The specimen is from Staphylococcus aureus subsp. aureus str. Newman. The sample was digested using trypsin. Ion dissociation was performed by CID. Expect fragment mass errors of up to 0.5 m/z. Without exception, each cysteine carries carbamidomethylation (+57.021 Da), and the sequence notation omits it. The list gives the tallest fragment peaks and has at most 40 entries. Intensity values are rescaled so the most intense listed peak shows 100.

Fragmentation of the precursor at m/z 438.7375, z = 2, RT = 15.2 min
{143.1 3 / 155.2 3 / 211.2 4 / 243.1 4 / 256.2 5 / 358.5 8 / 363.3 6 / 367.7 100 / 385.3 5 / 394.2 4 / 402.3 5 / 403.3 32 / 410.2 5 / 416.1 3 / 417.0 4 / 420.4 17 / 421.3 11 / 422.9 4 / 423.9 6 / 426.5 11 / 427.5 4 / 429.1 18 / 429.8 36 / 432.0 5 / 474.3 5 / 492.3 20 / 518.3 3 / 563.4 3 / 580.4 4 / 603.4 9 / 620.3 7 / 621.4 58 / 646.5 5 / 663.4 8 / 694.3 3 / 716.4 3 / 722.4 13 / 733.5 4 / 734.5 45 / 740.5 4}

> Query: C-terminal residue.
Lysine, i.e. K.

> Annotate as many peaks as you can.
155.2: y1; 363.3: y3; 492.3: y4; 621.4: y5; 734.5: y6; 367.7: y6^2; 403.3: y7^2; 143.1: b2; 256.2: b3; 385.3: b4; 722.4: b7; 474.3: y4-H2O; 603.4: y5-H2O; 716.4: y6-H2O; 429.8: parent-H2O^2

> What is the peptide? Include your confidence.
AAIEEAHK[+8.0142] - 0.99